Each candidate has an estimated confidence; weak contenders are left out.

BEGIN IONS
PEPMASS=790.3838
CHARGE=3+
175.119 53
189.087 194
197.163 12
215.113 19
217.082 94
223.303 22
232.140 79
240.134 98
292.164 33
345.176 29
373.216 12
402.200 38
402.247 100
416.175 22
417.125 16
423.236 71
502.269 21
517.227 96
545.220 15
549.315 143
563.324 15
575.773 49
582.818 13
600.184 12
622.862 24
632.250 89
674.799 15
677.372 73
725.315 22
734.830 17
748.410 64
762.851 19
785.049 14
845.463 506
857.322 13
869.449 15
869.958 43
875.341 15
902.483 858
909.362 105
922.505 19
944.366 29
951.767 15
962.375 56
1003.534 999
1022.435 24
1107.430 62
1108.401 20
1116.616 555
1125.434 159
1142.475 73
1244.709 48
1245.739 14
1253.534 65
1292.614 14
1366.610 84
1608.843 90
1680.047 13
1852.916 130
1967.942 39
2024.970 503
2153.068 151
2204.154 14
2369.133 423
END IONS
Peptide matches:
1. SEKGDDEGGSYKLTGPAQFGLGR: 0.99
Modified residues: none; Chemical formula: C101H157N29O37; Theoretical neutral mass: 2368.1295 Da; Precursor error: +0.0 ppm; Intensity explained: 91%; Bonds covered: 19 of 22; Protein: Putative CPISPR-associated protein Cas7 (cas7-1, A0A060HS64); Residues: 111-133; Organism: Nitrososphaera viennensis; Neutral mass: 2368.130 Da
What each peak is:
1003.534 → y10
902.483 → y9
1116.616 → y11
845.463 → y8
2024.970 → y20
2369.133 → precursor
189.087 → a2
1125.434 → b11
2153.068 → y21
549.315 → y5
1852.916 → y18
402.247 → y4
517.227 → b5
217.082 → b2
1608.843 → y16
632.250 → b6
1366.610 → b13
232.140 → y2
677.372 → y6
423.236 → y8++
1253.534 → b12
748.410 → y7
1107.430 → b11-H2O
962.375 → b10
175.119 → y1
1244.709 → y12
1967.942 → y19
402.200 → b4
292.164 → int. YK
345.176 → b3
944.366 → b10-H2O
622.862 → y12++
416.175 → int. KGDD
502.269 → y10++
1108.401 → b11-NH3
215.113 → y2-NH3
762.851 → b15++
417.125 → int. GDDE
674.799 → b13-H2O++
869.449 → y17++
875.341 → b9
857.322 → b9-H2O

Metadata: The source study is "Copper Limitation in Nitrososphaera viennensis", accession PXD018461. The analysed material came from Nitrososphaera viennensis EN76. Experimental condition: strain: EN76; material: cells; treatment: copper limitation (TETA chelator); time: 13 days; extract: TRIzol protein extract. Enzyme: trypsin. Spectra were acquired on Q Exactive Plus. Fragment peaks have been charge-reduced to 1+ wherever their charge could be determined.